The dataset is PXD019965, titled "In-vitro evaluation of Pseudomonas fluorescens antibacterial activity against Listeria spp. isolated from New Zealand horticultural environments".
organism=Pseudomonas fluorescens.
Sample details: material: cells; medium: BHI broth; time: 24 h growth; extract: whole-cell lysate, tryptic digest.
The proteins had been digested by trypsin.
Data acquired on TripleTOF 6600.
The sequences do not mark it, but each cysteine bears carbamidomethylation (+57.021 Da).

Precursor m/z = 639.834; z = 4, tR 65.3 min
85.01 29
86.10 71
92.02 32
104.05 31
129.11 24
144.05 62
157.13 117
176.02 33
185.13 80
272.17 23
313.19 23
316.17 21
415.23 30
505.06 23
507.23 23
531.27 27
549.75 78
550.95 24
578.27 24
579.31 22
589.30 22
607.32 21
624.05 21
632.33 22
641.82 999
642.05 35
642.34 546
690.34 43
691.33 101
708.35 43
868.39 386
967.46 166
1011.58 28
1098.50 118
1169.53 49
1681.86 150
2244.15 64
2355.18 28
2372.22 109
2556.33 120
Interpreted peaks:
| m/z | ion |
|---|---|
| 1681.86 | y(15) |
| 2244.15 | y(20) |
| 2372.22 | y(21) +Q |
| 185.13 | b(2) +AI |
| 313.19 | b(3) +Q |
| 2355.18 | y(21)-NH3 |
| 2556.33 | prec |
| 86.10 | imm(L/I) |
Peptide: AIQEAFSKPGELDIDRVNAQQAR
Posterior probability: 0.60